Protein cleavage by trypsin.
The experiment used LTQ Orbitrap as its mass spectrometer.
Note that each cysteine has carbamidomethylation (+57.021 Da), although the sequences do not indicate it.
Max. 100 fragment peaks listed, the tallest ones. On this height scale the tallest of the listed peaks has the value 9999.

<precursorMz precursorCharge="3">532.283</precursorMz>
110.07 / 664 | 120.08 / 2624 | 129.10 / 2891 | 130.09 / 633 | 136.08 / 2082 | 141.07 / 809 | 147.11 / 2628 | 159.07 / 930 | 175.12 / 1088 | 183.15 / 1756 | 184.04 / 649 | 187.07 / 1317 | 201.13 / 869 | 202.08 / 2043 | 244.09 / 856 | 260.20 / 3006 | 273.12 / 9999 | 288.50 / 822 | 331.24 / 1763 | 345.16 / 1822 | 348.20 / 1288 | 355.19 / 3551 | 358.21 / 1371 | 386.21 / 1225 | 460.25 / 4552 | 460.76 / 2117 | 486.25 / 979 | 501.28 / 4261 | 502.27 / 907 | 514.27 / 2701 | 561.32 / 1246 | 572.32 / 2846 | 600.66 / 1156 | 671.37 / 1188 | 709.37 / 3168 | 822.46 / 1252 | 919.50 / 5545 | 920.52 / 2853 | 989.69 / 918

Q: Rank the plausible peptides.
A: ADGFVSVPIHAPATGR
ID confidence: 0.99

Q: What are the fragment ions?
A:
m/z 175.12: y1+
m/z 501.28: y5+
m/z 572.32: y6+
m/z 709.37: y7+
m/z 355.19: y7++
m/z 822.46: y8+
m/z 919.50: y9+
m/z 460.25: y9++
m/z 187.07: b2+
m/z 244.09: b3+
m/z 386.21: y4-H2O+
m/z 159.07: a2+
m/z 348.20: int PIH
m/z 110.07: imm(H)
m/z 120.08: imm(F)

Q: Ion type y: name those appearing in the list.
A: y1, y5, y6, y7, y8 and y9.